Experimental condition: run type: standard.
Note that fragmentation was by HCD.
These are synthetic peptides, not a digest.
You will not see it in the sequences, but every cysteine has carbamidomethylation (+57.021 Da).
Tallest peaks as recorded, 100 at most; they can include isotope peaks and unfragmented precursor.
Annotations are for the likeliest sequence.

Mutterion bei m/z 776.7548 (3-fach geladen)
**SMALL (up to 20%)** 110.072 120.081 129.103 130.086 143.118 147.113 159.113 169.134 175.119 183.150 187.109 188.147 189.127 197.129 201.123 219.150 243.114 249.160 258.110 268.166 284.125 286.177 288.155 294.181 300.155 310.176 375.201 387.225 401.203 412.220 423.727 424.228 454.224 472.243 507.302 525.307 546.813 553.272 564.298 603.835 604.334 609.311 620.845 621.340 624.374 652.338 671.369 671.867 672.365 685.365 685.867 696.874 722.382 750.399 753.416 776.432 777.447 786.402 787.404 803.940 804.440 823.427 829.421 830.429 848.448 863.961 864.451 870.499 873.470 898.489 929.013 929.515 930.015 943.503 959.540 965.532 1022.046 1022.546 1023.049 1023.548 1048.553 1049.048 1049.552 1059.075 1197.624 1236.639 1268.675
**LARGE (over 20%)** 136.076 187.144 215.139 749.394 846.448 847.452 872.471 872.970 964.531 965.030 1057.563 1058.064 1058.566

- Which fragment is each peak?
  - 175.119: y1 +R
- 553.272: y4 +YSQ
- 652.338: y5 +V
- 749.394: y6 +P
- 375.201: y6++
- 846.448: y7 +P
- 423.727: y7++
- 959.540: y8 +L
- 1236.639: y10 +NY
- 696.874: y11++ +R
- 753.416: y12++ +L
- 803.940: y13++ +T
- 872.471: y14++ +H
- 929.013: y15++ +L
- 964.531: y16++ +A
- 1022.046: y17++ +D
- 1057.563: y18++ +A
- 215.139: b2 +TL
- 286.177: b3 +A
- 401.203: b4 +D
- 472.243: b5 +A
- 722.382: b7 +LH
- 823.427: b8 +T
- 412.220: b8++
- 546.813: b10++ +LR
- 603.835: b11++ +N
- 685.365: b12++ +Y
- 829.421: y7-NH3
- 863.961: y14-NH3++
- 1048.553: y18-H2O++
- 1049.048: y18-NH3++
- 197.129: b2-H2O
- 268.166: b3-H2O
- 187.144: a2
- 258.110: internal ADA
- 294.181: internal PPV
- 300.155: internal LAD
- 110.072: imm(H)
- 136.076: imm(Y)
- 188.147: a2 M+1
- 424.228: y7++ M+1
- 604.334: b11++ M+1
- 685.867: b12++ M+1
- 750.399: y6 M+1
- 804.440: y13++ M+1
- 830.429: y7-NH3 M+1
- 847.452: y7 M+1
- 848.448: y7 M+2
- 872.970: y14++ M+1
- 873.470: y14++ M+2
- 929.515: y15++ M+1
- 930.015: y15++ M+2
- 965.030: y16++ M+1
- 965.532: y16++ M+2
- 1022.546: y17++ M+1
- 1023.049: y17++ M+2
- 1023.548: y17++ M+3
- 1049.552: y18-NH3++ M+1
- 1058.064: y18++ M+1
- 1058.566: y18++ M+2
- 1059.075: y18++ M+3

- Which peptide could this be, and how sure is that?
  TLADALHTLRNYLPPVYSQR
ID confidence: 99%

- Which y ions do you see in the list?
  y1, y4, y5, y6, y7, y8, y10, y11, y12, y13, y14, y15, y16, y17 and y18.